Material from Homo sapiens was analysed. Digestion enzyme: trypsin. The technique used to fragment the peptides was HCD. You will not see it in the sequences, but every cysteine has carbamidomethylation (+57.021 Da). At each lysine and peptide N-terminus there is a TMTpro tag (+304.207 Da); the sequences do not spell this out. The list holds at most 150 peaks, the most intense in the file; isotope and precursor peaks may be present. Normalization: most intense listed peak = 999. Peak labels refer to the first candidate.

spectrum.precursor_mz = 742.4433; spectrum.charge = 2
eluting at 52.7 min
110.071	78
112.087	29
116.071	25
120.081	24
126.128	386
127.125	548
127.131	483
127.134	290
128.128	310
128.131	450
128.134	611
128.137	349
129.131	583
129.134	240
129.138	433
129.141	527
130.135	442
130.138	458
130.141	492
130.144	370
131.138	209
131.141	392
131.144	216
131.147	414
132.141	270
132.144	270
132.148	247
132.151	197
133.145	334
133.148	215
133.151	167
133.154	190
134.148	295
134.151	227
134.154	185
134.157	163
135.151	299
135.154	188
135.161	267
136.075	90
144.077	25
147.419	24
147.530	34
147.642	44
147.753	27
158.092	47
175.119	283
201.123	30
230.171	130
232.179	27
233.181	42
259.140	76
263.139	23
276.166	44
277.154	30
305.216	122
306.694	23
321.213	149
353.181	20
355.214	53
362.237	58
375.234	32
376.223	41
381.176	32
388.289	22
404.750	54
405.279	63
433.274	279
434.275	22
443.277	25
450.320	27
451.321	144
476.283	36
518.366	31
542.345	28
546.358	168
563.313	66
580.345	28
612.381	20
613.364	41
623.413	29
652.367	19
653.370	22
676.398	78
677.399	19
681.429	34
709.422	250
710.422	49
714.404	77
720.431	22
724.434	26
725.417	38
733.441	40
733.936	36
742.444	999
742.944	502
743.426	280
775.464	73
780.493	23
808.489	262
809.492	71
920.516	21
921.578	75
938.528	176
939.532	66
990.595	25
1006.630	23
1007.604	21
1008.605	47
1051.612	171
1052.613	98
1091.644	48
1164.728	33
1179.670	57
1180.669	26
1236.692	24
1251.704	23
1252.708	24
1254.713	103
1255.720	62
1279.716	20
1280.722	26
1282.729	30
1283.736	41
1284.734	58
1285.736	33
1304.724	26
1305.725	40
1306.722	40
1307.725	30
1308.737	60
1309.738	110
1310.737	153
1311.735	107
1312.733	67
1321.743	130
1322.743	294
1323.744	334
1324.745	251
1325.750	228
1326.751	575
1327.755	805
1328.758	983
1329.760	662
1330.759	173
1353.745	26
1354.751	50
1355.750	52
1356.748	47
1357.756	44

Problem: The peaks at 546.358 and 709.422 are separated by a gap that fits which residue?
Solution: The match is tyrosine (Y): gap 163.064, residue mass 163.063.

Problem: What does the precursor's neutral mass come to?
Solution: 1482.872 Da, found by subtracting 1.00728 from the m/z and multiplying the difference by 2.

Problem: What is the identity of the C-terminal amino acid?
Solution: Arginine, i.e. R.

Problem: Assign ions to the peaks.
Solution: y1 (175.119) | y2 (276.166) | y3 (375.234) | y4 (476.283) | y5 (563.313) | y6 (676.398) | y7 (775.464) | y8 (938.528) | y9 (1051.612) | b1 (433.274) | b2 (546.358) | b3 (709.422) | b4 (808.489) | b5 (921.578) | b6 (1008.605) | y1-NH3 (158.092) | y2-NH3 (259.140) | y8-H2O (920.516) | b6-H2O (990.595) | b7-H2O (1091.644) | a1 (405.279) | a2 (518.366) | a3 (681.429) | a4 (780.493) | precursor-H2O++ (733.441) | precursor++ (742.444) | int(IYV) (376.223) | immonium R-NH3 (112.087) | immonium Y (136.075) | tag ion (305.216) | reporter ion (126.128) | reporter ion (127.125) | reporter ion (127.131) | reporter ion (127.134) | reporter ion (128.128) | reporter ion (128.131) | reporter ion (128.134) | reporter ion (128.137) | reporter ion (129.131) | reporter ion (129.134) | reporter ion (129.138) | reporter ion (129.141) | reporter ion (130.135) | reporter ion (130.138) | reporter ion (130.141) | reporter ion (130.144) | reporter ion (131.138) | reporter ion (131.141) | reporter ion (131.144) | reporter ion (131.147) | reporter ion (132.141) | reporter ion (132.144) | reporter ion (132.148) | reporter ion (132.151) | reporter ion (133.145) | reporter ion (133.148) | reporter ion (133.151) | reporter ion (133.154) | reporter ion (134.148) | reporter ion (134.151) | reporter ion (134.154) | reporter ion (134.157) | reporter ion (135.151) | reporter ion (135.154) | reporter ion (135.161) | b1 M+1 (434.275) | y6 M+1 (677.399) | b3 M+1 (710.422) | precursor-H2O++ M+1 (733.936) | precursor++ M+1 (742.944) | b4 M+1 (809.492) | y8 M+1 (939.532) | y9 M+1 (1052.613)

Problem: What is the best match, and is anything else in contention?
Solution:
  QIYVISTVTR [almost certain, 99%]

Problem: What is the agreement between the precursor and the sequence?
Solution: Calculated m/z 742.4438 implies an error of -0.7 ppm.

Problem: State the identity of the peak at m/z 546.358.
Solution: At m/z 546.358: b2, corresponding to the first 2 residues (QI), charge 1+.